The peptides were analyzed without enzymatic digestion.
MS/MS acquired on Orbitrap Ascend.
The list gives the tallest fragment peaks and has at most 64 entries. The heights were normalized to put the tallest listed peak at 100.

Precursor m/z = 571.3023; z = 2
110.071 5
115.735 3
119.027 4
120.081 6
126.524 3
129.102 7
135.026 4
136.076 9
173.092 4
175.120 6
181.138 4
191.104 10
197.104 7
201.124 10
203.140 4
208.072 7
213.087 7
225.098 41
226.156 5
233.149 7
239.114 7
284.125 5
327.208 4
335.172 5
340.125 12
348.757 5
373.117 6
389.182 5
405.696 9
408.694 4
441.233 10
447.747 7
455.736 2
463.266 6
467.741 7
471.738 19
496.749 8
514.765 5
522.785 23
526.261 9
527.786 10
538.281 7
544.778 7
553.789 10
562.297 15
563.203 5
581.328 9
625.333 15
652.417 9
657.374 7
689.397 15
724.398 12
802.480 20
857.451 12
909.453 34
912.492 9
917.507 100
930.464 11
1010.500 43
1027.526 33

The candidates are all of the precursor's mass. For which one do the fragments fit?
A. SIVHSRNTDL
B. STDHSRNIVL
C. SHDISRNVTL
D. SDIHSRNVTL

The answer is C, SHDISRNVTL.

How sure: confident
Peak identities:
imm. H: 110.071
a2: 197.104
internal IS: 201.124
b2: 225.098
y2: 233.149
b3: 340.125
b7²⁺: 405.696
b9-H2O²⁺: 496.749
y9²⁺: 527.786
prec-H2O²⁺: 562.297
y6: 689.397
y7: 802.480
b8: 909.453
y8: 917.507
b9: 1010.500